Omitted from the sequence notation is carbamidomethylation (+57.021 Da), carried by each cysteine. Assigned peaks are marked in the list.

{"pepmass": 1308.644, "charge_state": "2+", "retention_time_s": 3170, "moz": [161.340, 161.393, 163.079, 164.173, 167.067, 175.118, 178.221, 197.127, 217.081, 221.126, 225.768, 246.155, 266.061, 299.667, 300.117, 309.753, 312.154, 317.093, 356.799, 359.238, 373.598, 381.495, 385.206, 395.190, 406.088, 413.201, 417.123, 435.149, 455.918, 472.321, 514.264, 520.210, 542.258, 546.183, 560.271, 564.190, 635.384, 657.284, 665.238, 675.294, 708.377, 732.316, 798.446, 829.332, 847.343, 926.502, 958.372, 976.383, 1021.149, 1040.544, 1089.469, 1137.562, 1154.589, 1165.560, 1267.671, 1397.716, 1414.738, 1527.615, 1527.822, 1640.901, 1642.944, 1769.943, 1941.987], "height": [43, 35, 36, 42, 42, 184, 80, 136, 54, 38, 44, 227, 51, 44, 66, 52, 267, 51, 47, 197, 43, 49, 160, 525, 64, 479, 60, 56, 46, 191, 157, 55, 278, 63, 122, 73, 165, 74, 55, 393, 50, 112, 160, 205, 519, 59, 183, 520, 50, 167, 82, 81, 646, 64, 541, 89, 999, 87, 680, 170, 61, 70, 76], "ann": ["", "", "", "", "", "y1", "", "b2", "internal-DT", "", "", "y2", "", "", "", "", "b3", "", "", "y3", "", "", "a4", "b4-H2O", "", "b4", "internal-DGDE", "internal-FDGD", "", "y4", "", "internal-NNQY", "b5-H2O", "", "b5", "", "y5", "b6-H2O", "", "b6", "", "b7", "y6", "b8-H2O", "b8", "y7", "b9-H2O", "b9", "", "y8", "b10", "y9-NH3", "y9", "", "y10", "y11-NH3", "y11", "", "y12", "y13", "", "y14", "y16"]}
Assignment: (+26.02)-IGDTFDGDEIIFLNNQYYILAR
Match confidence: 0.90
Alternative assignments: none in contention
Monoisotopic mass: 2615.2908 Da; Explained intensity: 85%; Bonds covered: 20 of 21; From protein: Knr4/Smi1-like domain-containing protein (Fjoh_1323, A5FKB2); Observed mass: 2615.273 Da

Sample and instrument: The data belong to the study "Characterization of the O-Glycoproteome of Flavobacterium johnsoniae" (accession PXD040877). The specimen is from Flavobacterium johnsoniae UW101. The digesting enzyme was trypsin. Spectra from Orbitrap Fusion Lumos.